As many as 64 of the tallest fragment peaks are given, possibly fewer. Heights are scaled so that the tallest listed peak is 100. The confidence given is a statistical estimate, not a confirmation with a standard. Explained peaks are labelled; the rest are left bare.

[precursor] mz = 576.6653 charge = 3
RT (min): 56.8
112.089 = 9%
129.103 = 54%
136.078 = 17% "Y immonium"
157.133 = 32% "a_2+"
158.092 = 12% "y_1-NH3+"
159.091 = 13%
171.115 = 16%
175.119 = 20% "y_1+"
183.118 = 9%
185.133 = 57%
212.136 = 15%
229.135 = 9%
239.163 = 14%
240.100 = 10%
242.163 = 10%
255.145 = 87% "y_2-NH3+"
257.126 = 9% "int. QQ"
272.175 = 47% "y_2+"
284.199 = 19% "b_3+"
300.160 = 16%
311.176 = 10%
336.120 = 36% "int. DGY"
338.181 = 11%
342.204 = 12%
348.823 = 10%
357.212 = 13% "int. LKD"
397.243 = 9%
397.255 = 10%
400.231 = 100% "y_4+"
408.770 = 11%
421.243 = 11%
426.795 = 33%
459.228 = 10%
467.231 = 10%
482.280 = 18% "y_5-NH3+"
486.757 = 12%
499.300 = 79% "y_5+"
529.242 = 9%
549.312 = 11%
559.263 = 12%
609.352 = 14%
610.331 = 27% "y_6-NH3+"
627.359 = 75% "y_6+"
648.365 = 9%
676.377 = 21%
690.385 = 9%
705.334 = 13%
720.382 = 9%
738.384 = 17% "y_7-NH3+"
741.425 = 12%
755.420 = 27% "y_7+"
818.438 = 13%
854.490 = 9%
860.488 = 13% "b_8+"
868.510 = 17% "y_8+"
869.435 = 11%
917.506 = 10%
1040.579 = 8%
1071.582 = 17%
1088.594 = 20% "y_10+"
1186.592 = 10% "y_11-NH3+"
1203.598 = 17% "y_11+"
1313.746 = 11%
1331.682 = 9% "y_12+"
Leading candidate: IAVLKDGYLQQVGAPR, probability 99%
Chemical formula: C78H130N22O22; Calculated mass: 1726.9730 Da; Share of listed intensity explained: 55%; Cleavages seen: 11 of 15; Protein match: Trehalose import ATP-binding protein SugC (Cgl2463, Q8NMV1); Protein positions: 206-221; Measured neutral mass: 1726.974 Da; Residues the ladder does not order: I1-V3, G7-Y8, G13-A14

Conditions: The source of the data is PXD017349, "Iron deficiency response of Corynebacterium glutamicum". The biological source of the sample is Corynebacterium glutamicum ATCC 13032. Sample conditions: strain: ATCC 13032; genotype: wild type; material: cells; medium: glucose minimal medium; time: late exponential phase; treatment: regular iron; dose: 36 µM iron. Protease: trypsin. The instrument was TripleTOF 6600.